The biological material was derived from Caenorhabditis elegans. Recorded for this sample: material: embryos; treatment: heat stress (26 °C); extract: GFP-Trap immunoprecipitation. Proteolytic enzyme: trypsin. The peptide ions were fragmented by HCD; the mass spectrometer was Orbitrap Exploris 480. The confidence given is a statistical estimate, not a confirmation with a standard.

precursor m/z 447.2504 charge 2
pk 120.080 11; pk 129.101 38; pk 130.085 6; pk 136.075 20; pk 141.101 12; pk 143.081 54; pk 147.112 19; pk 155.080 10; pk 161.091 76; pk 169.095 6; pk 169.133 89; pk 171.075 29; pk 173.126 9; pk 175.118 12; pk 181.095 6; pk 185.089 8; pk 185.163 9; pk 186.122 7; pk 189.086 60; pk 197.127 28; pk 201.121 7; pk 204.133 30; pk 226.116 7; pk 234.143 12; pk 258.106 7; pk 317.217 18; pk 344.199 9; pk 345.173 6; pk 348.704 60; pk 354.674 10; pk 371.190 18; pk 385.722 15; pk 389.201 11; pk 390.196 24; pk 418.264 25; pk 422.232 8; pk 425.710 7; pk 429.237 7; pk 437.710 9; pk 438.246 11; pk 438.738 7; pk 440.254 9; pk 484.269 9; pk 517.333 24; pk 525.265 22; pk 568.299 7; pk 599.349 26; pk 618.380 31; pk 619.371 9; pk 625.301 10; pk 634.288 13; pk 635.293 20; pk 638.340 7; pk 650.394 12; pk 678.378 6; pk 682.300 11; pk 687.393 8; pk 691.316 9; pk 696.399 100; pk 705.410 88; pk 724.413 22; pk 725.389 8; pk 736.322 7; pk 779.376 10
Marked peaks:
ion	m/z
y1 +K	147.112
y2 +G	204.133
y3 +I	317.217
y4 +T	418.264
y5 +V	517.333
y6 +T	618.380
y7 +S	705.410
b2 +ST	189.086
y1-H2O	129.101
y1-NH3	130.085
y2-H2O	186.122
y4-NH3++	201.121
b2-H2O	171.075
b3-H2O	258.106
a2	161.091
p-H2O++	438.246
p-NH3++	438.738
int(TSTV)	389.201
Rank 1: STSTVTIGK
How sure: 99%
Molecular formula: C37H68N10O15
Monoisotopic mass: 892.4866 Da
Explained intensity: 38%
Bonds covered: 7 of 8
Protein: Cyclin L homolog cyl-1 (cyl-1, G5EBX3)
Location: 376-384
Taxon: Caenorhabditis elegans
Residues the ladder does not order: S1-T2